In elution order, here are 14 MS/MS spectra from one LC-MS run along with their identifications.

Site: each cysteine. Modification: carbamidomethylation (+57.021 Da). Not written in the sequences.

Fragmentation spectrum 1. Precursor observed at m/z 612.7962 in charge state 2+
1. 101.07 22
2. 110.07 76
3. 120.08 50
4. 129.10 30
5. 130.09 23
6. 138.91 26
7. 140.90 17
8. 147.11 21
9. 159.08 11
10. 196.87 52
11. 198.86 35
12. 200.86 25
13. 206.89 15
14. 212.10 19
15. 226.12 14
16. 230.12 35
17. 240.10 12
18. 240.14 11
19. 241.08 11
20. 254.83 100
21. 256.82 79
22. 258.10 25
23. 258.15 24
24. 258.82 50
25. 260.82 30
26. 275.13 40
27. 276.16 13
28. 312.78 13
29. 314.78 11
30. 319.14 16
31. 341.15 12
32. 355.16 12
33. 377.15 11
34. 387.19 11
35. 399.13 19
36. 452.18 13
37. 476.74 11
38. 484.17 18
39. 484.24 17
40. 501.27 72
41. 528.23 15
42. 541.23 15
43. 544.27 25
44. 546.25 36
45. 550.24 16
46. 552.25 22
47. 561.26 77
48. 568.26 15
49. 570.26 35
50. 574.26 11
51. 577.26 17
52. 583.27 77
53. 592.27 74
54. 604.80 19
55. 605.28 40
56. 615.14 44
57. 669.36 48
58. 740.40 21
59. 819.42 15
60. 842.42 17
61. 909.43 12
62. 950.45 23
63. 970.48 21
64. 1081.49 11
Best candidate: HHMSTNLQEK - 90%
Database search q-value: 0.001
Annotation: imm. H = 110.07 | b(2)+ = 275.13 | y(1)-H2O+ = 129.10 | y(9)++ = 544.27 | y(2)-H2O+ = 258.15 | y(1)-NH3+ = 130.09 | y(8)+ = 950.45 | imm. Q = 101.07 | y(1)+ = 147.11 | y(7)+ = 819.42 | y(2)+ = 276.16 | y(3)-NH3+ = 387.19

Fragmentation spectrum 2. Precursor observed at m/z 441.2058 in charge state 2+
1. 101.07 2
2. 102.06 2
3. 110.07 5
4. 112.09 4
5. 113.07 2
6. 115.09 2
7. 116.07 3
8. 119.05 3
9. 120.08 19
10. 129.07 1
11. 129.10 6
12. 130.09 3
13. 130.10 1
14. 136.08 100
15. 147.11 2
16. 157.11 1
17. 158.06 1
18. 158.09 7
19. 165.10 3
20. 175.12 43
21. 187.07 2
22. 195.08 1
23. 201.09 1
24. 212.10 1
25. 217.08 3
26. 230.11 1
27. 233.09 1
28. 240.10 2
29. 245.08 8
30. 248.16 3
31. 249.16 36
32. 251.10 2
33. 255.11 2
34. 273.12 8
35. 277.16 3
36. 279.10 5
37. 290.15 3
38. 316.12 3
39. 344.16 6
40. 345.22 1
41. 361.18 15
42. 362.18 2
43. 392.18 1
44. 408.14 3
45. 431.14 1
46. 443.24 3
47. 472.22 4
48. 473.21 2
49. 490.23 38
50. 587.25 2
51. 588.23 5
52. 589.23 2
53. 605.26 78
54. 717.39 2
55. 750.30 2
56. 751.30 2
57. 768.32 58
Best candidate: IYDEADR - 99%
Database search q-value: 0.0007
Annotation: imm. Y = 136.08 | y(5)+ = 605.26 | y(6)+ = 768.32 | y(1)+ = 175.12 | y(4)+ = 490.23 | a(2)+ = 249.16 | y(3)+ = 361.18 | internal DE = 245.08 | y(2)-NH3+ = 273.12 | y(1)-NH3+ = 158.09 | y(3)-NH3+ = 344.16 | internal YD = 279.10 | y(5)-NH3+ = 588.23 | y(4)-H2O+ = 472.22 | imm. R-NH3 = 112.09 | internal DE-CO = 217.08 | internal YDE = 408.14 | b(2)+ = 277.16 | internal DEA = 316.12 | y(2)+ = 290.15 | internal YD-CO = 251.10 | imm. E = 102.06 | y(6)-NH3+ = 751.30 | y(5)-H2O+ = 587.25 | internal AD = 187.07 | y(6)-H2O+ = 750.30 | internal DEAD = 431.14 | y(1)-H2O+ = 157.11 | b(3)+ = 392.18 | internal EA = 201.09

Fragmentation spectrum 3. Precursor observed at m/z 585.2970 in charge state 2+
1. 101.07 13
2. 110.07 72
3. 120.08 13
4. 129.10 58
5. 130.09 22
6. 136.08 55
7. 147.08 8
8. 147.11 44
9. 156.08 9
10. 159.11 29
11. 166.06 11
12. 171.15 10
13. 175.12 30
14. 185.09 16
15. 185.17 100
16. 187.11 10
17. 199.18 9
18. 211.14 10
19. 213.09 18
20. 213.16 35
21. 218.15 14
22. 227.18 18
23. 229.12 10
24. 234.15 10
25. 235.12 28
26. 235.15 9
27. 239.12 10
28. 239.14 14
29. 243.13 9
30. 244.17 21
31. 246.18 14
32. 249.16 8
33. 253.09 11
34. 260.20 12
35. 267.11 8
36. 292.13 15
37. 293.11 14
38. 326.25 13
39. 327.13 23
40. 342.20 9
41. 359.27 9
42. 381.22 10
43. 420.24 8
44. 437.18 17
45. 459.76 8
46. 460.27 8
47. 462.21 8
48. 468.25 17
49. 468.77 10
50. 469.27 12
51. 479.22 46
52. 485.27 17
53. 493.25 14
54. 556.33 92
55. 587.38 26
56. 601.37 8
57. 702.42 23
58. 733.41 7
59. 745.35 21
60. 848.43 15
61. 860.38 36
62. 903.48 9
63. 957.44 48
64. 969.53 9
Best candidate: IVPDNYSYAK - 99%
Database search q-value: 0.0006
Annotation: a(2)+ = 185.17 | y(1)-H2O+ = 129.10 | imm. Y = 136.08 | y(8)+ = 957.44 | y(8)++ = 479.22 | y(1)+ = 147.11 | y(7)+ = 860.38 | b(2)+ = 213.16 | internal PDN = 327.13 | y(1)-NH3+ = 130.09 | y(6)+ = 745.35 | y(4)+ = 468.25 | y(2)+ = 218.15 | y(3)+ = 381.22

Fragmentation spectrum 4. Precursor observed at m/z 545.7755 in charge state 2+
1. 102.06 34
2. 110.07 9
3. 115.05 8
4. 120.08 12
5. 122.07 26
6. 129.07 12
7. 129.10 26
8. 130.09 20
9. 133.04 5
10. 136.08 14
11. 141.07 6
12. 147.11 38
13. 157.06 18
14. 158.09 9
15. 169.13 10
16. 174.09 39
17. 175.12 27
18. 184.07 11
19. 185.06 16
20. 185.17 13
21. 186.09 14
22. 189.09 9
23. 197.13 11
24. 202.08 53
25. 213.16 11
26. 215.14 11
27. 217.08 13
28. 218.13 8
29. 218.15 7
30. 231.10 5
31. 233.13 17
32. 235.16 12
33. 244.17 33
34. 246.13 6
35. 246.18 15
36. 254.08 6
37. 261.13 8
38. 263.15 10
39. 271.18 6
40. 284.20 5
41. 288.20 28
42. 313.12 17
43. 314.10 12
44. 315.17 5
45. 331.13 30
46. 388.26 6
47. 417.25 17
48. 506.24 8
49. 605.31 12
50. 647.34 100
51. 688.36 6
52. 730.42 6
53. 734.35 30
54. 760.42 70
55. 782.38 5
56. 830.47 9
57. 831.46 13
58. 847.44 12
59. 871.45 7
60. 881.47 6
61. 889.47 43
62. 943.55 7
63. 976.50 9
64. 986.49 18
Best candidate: NSEITEELR - 99%
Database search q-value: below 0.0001
Annotation: y(5)+ = 647.34 | y(6)+ = 760.42 | b(2)+ = 202.08 | y(7)+ = 889.47 | a(2)+ = 174.09 | imm. E = 102.06 | b(3)+ = 331.13 | y(2)+ = 288.20 | y(1)+ = 175.12 | b(3)-H2O+ = 313.12 | y(3)+ = 417.25 | b(2)-NH3+ = 185.06 | internal SE = 217.08 | b(3)-NH3+ = 314.10 | internal IT = 215.14 | b(2)-H2O+ = 184.07 | internal IT-H2O = 197.13 | internal SE-CO = 189.09 | y(8)+ = 976.50 | y(1)-NH3+ = 158.09 | y(7)-H2O+ = 871.45 | y(2)-NH3+ = 271.18 | internal TE = 231.10 | y(5)-H2O++ = 315.17

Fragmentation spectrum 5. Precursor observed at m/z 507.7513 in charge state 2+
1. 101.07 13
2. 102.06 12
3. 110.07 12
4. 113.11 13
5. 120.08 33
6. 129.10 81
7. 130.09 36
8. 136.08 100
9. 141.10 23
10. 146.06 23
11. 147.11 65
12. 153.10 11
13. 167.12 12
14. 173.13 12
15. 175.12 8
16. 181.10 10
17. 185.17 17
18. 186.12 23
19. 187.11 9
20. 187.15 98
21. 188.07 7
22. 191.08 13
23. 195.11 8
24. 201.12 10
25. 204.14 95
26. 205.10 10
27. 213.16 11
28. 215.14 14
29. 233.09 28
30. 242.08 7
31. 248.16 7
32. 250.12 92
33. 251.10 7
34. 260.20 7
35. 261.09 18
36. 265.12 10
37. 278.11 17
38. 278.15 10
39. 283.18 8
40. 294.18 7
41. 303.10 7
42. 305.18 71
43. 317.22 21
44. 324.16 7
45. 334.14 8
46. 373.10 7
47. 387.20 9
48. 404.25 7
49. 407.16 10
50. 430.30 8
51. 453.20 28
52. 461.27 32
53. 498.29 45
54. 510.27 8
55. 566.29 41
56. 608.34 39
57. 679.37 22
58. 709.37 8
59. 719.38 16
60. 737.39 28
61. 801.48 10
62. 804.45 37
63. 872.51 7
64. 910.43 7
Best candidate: NYEFGVTGK - 99%
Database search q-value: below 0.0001
Annotation: imm. Y = 136.08 | y(2)+ = 204.14 | a(2)+ = 250.12 | y(1)-H2O+ = 129.10 | y(3)+ = 305.18 | y(1)+ = 147.11 | y(6)+ = 608.34 | y(1)-NH3+ = 130.09 | imm. F = 120.08 | y(5)+ = 461.27 | y(7)+ = 737.39 | y(2)-H2O+ = 186.12 | b(2)-NH3+ = 261.09 | b(2)+ = 278.11 | y(7)-H2O+ = 719.38 | internal VT-CO = 173.13 | imm. E = 102.06 | internal FG = 205.10 | internal VT = 201.12 | b(3)+ = 407.16 | y(2)-NH3+ = 187.11 | internal EFG = 334.14 | y(4)+ = 404.25

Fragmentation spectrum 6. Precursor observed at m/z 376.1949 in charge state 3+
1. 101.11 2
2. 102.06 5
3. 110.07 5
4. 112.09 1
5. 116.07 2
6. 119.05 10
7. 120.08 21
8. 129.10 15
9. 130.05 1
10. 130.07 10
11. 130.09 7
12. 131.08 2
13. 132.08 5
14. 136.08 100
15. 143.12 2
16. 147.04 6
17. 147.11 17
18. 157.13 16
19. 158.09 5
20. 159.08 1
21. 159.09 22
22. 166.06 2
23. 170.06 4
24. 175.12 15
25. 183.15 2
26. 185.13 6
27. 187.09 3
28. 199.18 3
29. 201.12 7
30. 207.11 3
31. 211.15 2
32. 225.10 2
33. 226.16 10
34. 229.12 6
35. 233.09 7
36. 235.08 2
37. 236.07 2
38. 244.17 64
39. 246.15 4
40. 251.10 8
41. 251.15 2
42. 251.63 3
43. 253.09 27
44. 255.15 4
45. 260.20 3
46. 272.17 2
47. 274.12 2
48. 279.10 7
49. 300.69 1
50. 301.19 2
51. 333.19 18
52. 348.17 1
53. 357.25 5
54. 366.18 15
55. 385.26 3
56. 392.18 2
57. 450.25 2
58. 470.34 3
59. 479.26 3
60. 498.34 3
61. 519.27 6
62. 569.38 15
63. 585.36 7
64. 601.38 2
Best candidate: DHILEWSAR - 99%
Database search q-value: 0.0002
Annotation: b(2)+ = 253.09 | imm. W = 159.09 | y(3)+ = 333.19 | y(1)+ = 175.12 | b(3)+ = 366.18 | y(4)+ = 519.27 | imm. E = 102.06 | imm. H = 110.07 | y(1)-NH3+ = 158.09 | y(2)+ = 246.15 | b(4)+ = 479.26 | y(4)-NH3++ = 251.63 | a(2)+ = 225.10 | b(2)-H2O+ = 235.08 | b(3)-H2O+ = 348.17 | imm. R-NH3 = 112.09

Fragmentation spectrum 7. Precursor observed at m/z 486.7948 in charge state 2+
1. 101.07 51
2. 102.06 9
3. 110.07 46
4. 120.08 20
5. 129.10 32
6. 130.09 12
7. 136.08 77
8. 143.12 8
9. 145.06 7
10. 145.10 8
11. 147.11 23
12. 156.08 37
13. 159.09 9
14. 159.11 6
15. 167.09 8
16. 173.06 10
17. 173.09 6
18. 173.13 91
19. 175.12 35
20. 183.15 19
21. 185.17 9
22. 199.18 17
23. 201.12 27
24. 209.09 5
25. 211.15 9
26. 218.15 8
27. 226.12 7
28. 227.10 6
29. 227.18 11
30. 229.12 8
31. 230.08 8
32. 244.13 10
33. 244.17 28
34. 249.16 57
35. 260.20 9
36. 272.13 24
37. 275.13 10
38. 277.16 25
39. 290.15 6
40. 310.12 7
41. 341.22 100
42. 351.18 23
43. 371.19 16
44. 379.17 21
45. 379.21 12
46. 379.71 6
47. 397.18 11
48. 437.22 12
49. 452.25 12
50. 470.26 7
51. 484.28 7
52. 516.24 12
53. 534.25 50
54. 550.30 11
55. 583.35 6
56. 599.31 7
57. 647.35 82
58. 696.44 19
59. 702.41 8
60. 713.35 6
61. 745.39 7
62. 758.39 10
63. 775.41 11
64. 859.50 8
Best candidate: IYIIEPPK - 99%
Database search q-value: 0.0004
Annotation: y(3)+ = 341.22 | imm. Y = 136.08 | a(2)+ = 249.16 | y(1)-H2O+ = 129.10 | y(2)+ = 244.17 | b(2)+ = 277.16 | y(1)+ = 147.11 | y(6)+ = 696.44 | y(4)-H2O+ = 452.25 | y(1)-NH3+ = 130.09 | imm. E = 102.06 | y(7)+ = 859.50 | y(4)+ = 470.26 | y(5)+ = 583.35

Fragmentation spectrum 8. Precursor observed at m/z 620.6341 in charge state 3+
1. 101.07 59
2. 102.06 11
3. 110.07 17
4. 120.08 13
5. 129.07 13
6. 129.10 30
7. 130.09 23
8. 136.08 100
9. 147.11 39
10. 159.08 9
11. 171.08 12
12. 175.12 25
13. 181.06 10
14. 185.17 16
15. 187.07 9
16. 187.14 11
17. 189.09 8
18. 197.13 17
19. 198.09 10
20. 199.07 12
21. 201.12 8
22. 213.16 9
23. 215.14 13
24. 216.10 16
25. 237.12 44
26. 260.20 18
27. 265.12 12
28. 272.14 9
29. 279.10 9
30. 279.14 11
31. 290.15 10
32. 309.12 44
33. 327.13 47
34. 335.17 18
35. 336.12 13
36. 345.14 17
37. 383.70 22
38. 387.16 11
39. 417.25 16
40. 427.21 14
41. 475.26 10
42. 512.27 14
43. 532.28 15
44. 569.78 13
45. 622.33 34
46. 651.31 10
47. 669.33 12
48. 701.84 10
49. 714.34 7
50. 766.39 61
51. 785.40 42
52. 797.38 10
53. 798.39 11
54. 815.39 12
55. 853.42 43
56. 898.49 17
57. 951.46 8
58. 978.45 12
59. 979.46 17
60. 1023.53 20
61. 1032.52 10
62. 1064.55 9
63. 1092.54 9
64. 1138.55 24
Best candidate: ESQITYDGLSPHDIER - 99%
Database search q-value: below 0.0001
Annotation: imm. Y = 136.08 | y(6)+ = 766.39 | imm. Q = 101.07 | b(3)-H2O+ = 327.13 | internal TY-CO = 237.12 | y(7)+ = 853.42 | y(1)+ = 175.12 | y(10)+ = 1138.55 | y(6)++ = 383.70 | y(9)+ = 1023.53 | y(5)++ = 335.17 | b(3)+ = 345.14 | imm. H = 110.07 | internal IT-H2O = 197.13 | internal SQ = 216.10 | y(3)+ = 417.25 | y(4)+ = 532.28 | y(9)++ = 512.27 | y(7)++ = 427.21 | internal IT = 215.14 | internal YDG = 336.12 | y(10)++ = 569.78 | b(2)-H2O+ = 199.07 | y(5)+ = 669.33 | internal TY = 265.12 | internal IT-CO = 187.14 | a(1)+ = 102.06 | y(12)++ = 701.84 | y(11)++ = 651.31 | internal SQ-H2O = 198.09 | internal YD = 279.10 | internal LS = 201.12 | a(2)+ = 189.09

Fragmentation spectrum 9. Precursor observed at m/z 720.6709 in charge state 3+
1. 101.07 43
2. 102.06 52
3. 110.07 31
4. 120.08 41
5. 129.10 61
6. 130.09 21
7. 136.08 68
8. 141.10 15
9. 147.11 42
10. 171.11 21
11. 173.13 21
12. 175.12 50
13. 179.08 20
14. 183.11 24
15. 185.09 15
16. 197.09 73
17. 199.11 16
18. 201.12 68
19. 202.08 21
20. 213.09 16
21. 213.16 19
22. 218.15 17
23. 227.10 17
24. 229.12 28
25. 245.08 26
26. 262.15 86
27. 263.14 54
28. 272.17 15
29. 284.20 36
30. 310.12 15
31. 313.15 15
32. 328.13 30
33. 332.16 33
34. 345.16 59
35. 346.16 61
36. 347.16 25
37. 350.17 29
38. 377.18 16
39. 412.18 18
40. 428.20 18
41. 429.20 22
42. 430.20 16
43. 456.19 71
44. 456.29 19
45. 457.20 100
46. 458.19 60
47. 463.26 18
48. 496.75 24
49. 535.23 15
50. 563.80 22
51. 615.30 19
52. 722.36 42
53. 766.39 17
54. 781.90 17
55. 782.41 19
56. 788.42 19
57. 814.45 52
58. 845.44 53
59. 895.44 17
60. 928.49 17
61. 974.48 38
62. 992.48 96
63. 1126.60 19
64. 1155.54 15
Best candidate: QAEKDAAEDEVEGAEEQIAK - 90%
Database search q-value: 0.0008
Annotation: y(2)-NH3+ = 201.12 | y(1)-H2O+ = 129.10 | y(8)+ = 845.44 | imm. E = 102.06 | a(1)+ = 101.07 | y(1)+ = 147.11 | y(9)+ = 974.48 | y(1)-NH3+ = 130.09 | y(7)+ = 788.42 | y(2)+ = 218.15 | b(6)-H2O++ = 313.15 | b(10)-H2O++ = 535.23

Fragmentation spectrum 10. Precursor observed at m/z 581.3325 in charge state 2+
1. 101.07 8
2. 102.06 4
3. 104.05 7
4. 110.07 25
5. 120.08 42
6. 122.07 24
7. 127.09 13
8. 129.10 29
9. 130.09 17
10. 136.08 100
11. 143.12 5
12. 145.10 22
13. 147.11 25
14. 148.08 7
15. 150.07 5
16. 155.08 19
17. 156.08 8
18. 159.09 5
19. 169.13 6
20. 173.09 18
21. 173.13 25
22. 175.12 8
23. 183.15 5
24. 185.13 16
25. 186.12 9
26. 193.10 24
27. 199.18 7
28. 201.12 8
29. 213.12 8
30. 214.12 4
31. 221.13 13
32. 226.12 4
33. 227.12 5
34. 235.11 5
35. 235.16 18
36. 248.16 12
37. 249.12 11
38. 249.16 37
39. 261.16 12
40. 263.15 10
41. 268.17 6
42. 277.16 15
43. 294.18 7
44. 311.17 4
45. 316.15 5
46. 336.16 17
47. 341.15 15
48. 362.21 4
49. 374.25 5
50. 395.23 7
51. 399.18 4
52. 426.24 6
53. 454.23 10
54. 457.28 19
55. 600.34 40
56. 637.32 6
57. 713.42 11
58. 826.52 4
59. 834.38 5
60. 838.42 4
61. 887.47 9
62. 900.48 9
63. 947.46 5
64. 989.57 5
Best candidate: TAYLIPENIK - 99%
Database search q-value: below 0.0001
Annotation: imm. Y = 136.08 | y(5)+ = 600.34 | y(1)-H2O+ = 129.10 | y(1)+ = 147.11 | a(2)+ = 145.10 | b(2)-H2O+ = 155.08 | b(2)+ = 173.09 | b(3)+ = 336.16 | y(1)-NH3+ = 130.09 | internal PEN = 341.15 | y(6)+ = 713.42 | internal IPEN = 454.23 | y(3)+ = 374.25 | y(8)+ = 989.57 | imm. E = 102.06

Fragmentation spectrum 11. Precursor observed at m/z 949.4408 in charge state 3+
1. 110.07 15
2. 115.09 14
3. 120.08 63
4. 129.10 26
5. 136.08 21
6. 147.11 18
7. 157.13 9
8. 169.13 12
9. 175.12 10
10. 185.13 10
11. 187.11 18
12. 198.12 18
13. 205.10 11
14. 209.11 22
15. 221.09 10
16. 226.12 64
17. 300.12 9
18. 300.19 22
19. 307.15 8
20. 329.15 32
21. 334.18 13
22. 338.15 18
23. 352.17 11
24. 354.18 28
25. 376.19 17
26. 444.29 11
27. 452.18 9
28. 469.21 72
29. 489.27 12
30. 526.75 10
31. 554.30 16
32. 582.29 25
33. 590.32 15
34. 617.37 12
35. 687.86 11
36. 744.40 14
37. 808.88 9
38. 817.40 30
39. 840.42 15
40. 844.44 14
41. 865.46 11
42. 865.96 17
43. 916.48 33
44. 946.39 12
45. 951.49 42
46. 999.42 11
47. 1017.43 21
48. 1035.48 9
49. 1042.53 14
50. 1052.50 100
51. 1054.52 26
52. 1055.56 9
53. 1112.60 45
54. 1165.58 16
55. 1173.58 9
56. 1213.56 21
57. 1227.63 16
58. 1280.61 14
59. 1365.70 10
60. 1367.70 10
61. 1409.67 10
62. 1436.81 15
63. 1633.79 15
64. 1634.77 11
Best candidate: AIMGAGEGGSDAPVPQQDIPDSYTLNDK - 90%
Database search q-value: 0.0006
Annotation: y(9)+ = 1052.50 | internal PQQD = 469.21 | y(14)++ = 817.40 | internal PQQ = 354.18 | y(1)-H2O+ = 129.10 | internal PQQDI = 582.29 | b(14)+ = 1213.56 | imm. Y = 136.08 | b(12)+ = 1017.43 | y(1)+ = 147.11 | y(3)+ = 376.19 | y(10)+ = 1165.58 | y(5)+ = 590.32 | y(7)+ = 840.42 | y(14)+ = 1633.79 | y(11)+ = 1280.61 | y(4)+ = 489.27 | b(11)+ = 946.39 | b(12)-H2O+ = 999.42 | b(2)+ = 185.13 | y(9)++ = 526.75 | internal PDS = 300.12 | a(2)+ = 157.13 | y(14)-NH3++ = 808.88 | y(9)-NH3+ = 1035.48

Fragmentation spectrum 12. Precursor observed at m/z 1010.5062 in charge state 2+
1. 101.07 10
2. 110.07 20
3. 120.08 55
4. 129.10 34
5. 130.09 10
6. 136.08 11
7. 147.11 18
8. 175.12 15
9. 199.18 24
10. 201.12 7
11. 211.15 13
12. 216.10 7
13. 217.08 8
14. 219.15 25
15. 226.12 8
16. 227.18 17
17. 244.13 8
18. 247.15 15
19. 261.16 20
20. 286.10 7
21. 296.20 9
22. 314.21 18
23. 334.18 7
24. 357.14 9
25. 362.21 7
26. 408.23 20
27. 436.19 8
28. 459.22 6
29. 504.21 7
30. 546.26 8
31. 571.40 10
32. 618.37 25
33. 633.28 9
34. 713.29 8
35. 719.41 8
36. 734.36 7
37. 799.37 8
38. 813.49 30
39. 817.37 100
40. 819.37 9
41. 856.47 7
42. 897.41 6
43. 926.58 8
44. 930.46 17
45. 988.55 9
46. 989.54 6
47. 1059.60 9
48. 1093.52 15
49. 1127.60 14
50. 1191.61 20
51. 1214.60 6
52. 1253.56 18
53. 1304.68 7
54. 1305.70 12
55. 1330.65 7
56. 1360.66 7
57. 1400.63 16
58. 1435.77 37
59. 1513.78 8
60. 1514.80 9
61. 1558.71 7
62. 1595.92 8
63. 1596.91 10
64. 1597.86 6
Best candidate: LLSMTNFNQDHTPIFNK - 99%
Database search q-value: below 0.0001
Annotation: imm. F = 120.08 | y(1)-H2O+ = 129.10 | y(5)+ = 618.37 | a(2)+ = 199.18 | imm. H = 110.07 | y(3)+ = 408.23 | y(2)+ = 261.16 | y(1)+ = 147.11 | b(3)+ = 314.21 | b(2)+ = 227.18 | imm. Q = 101.07 | y(1)-NH3+ = 130.09 | b(3)-H2O+ = 296.20 | y(6)+ = 719.41 | y(2)-NH3+ = 244.13 | y(7)+ = 856.47
Probably co-isolated: STNGDTHLGGEDFDIALVR, charge 2, m/z 1008.99; its peaks: y(1)+ = 175.12 | y(5)+ = 571.40 | b(7)+ = 713.29 | y(11)+ = 1191.61 | y(12)+ = 1304.68

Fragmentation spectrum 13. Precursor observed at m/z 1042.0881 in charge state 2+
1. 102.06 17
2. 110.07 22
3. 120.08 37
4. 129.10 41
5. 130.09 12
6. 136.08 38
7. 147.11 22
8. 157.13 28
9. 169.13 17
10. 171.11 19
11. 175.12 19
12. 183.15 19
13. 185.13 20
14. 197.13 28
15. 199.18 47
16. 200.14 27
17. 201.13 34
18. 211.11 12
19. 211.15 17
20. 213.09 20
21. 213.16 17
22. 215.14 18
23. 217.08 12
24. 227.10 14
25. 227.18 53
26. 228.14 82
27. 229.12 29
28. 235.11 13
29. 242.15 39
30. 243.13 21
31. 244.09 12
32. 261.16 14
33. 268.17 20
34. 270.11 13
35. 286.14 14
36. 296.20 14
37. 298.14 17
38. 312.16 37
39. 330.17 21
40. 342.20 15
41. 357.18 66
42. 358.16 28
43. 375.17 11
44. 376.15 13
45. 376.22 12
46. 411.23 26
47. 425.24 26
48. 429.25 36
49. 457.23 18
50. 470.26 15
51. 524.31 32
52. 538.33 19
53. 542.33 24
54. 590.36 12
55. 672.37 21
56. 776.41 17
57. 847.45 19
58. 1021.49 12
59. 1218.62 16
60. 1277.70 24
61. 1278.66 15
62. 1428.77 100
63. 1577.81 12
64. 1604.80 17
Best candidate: IILDTVPILEEAGETLTQK - 90%
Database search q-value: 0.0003
Annotation: y(13)+ = 1428.77 | b(2)+ = 227.18 | a(2)+ = 199.18 | y(1)-H2O+ = 129.10 | internal LDT-H2O = 312.16 | y(1)+ = 147.11 | internal LDT = 330.17 | y(8)+ = 847.45 | b(5)-H2O+ = 538.33 | imm. E = 102.06 | y(7)+ = 776.41 | y(11)+ = 1218.62 | internal ILD = 342.20 | y(1)-NH3+ = 130.09 | y(3)+ = 376.22 | y(5)+ = 590.36

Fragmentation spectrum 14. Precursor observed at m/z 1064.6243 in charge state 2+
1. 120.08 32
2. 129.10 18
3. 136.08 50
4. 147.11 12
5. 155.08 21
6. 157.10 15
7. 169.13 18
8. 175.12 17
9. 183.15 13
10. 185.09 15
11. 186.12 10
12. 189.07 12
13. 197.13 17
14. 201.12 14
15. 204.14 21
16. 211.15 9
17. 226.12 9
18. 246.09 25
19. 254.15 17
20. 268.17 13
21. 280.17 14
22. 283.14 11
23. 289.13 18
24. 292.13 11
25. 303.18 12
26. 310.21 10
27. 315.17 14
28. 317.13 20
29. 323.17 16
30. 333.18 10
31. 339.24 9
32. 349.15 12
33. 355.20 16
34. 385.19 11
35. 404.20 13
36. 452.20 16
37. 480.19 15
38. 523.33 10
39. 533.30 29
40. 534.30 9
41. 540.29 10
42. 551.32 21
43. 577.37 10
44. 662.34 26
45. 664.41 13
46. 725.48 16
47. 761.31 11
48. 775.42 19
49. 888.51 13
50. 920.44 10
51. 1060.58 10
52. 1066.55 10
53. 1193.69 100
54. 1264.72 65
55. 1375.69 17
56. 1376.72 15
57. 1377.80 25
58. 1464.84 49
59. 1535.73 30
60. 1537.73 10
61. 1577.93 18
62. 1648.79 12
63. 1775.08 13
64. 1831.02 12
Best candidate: SPIGPVLSIAPWNAPVILGAR - 99%
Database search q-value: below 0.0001
Annotation: y(11)+ = 1193.69 | y(12)+ = 1264.72 | y(14)+ = 1464.84 | y(13)+ = 1377.80 | b(6)+ = 551.32 | y(15)+ = 1577.93 | y(1)+ = 175.12 | internal GPV = 254.15 | y(7)+ = 725.48 | b(4)+ = 355.20 | a(2)+ = 157.10 | b(2)+ = 185.09 | b(3)-H2O+ = 280.17 | b(7)+ = 664.41 | internal PIG = 268.17 | y(3)+ = 303.18 | internal NAP = 283.14 | a(6)+ = 523.33 | internal PVL = 310.21 | internal PIGPVL = 577.37

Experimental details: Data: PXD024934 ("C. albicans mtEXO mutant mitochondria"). Derived from Candida albicans. Isolated mitochondria; filter-aided sample preparation with trypsin digestion on 30 kDa spin filters; LC-MS/MS on an LTQ Orbitrap Elite. The digest was prepared with trypsin. Run on LTQ Orbitrap Elite, fragmented with HCD.